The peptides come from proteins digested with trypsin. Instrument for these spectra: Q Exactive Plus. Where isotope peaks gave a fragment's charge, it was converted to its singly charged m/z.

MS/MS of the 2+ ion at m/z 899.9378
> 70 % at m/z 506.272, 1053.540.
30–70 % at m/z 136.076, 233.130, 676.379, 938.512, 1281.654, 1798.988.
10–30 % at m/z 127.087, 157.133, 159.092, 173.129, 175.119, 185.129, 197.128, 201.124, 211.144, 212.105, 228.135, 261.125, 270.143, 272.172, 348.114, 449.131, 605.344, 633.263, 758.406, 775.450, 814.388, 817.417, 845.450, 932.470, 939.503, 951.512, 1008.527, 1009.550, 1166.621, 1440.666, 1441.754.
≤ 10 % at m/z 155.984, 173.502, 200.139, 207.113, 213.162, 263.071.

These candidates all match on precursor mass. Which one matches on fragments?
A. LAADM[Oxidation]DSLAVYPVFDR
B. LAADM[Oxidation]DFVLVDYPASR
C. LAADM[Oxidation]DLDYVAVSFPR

Select C (LAADM[Oxidation]DLDYVAVSFPR). Totals of matched b and y ions: 5 for A, 5 for B and 12 for C.

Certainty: firm
Peak annotations: y_1+ 175.119; y_2+ 272.172; y_4+ 506.272; y_5+ 605.344; y_6+ 676.379; y_7+ 775.450; y_8+ 938.512; y_9+ 1053.540; y_10+ 1166.621; y_11+ 1281.654; b_2+ 185.129; b_6+ 633.263; a_2+ 157.133; int DM[Oxidation] 263.071; int ADM[Oxidation]D 449.131; immonium Y 136.076